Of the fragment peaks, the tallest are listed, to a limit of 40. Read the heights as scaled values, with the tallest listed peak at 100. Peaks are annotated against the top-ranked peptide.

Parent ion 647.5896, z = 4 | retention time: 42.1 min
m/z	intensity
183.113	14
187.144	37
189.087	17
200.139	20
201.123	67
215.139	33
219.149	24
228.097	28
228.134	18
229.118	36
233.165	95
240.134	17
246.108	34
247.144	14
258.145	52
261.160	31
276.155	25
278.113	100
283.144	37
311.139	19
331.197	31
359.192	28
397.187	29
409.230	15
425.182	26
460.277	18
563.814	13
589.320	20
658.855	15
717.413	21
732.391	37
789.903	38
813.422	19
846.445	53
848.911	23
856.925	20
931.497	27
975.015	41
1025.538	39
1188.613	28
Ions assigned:
- 278.113: b3
- 233.165: internal FI-CO
- 201.123: internal ID-CO
- 846.445: y14^2+
- 258.145: y2-H2O
- 975.015: y17^2+
- 1025.538: y18^2+
- 789.903: y13^2+
- 187.144: internal IT-CO
- 732.391: y12^2+
- 283.144: internal YF-CO
- 229.118: internal ID
- 246.108: internal TSG
- 215.139: internal IT
- 261.160: internal FI
- 397.187: a4
- 1188.613: y10
- 359.192: internal ITSG
- 228.097: internal TSG-H2O
- 931.497: y16^2+
- 425.182: b4
- 276.155: y2
- 717.413: y6
- 589.320: y5
- 200.139: internal QV-CO
- 311.139: internal YF
- 460.277: y4
- 228.134: internal QV
- 189.087: internal TS
- 658.855: y11^2+
First choice: GGYFITSGIIDFKEDQVKEAIEK (0.99)
Modifications: none
Calculated mass: 2586.3217 Da
Cleavages seen: 14 of 22
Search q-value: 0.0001
Taxon: Roseburia intestinalis
Order not fixed by the main ion series: G1-Y3, G8-I9, E14-V17, A20-I21, E22-K23

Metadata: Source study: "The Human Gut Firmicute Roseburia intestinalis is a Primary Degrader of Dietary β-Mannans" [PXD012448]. The biological source of the sample is Roseburia intestinalis L1-82. Experimental condition: strain: L1-82; genome: PRJNA30005; medium: YCFA with 0.5% glucose; time: mid-exponential phase. The digesting enzyme was trypsin. Fragmentation by HCD; spectra measured on Q Exactive.